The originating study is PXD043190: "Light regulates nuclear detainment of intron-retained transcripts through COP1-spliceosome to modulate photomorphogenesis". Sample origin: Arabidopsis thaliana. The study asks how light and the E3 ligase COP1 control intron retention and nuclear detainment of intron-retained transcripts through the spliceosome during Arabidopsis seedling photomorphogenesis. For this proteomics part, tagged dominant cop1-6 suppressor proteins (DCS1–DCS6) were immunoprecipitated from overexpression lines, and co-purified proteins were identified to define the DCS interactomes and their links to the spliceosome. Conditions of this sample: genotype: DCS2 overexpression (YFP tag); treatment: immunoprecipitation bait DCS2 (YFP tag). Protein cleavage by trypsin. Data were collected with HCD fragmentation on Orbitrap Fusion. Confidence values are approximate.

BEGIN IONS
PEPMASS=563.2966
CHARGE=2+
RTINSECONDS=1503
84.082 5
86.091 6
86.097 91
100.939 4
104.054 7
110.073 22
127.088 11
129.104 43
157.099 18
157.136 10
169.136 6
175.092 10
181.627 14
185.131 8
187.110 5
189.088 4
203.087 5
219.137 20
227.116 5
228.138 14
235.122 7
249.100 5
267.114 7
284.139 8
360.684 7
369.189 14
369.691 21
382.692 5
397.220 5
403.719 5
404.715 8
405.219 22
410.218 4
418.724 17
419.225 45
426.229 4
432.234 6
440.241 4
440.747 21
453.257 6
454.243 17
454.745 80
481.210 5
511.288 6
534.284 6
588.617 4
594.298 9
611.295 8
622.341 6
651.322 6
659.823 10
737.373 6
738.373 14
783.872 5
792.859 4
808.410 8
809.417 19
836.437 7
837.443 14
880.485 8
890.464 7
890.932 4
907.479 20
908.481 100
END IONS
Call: KQHEVDVAIS - toss-up
Annotated peaks:
immonium L/I 86.097
immonium H 110.073
y2 219.137
b8 907.479
b8^2 454.243
b7^2 418.724
b6^2 369.189
b7 836.437
b6 737.373
b5 622.341
immonium K-17 84.082
int HEVD 481.210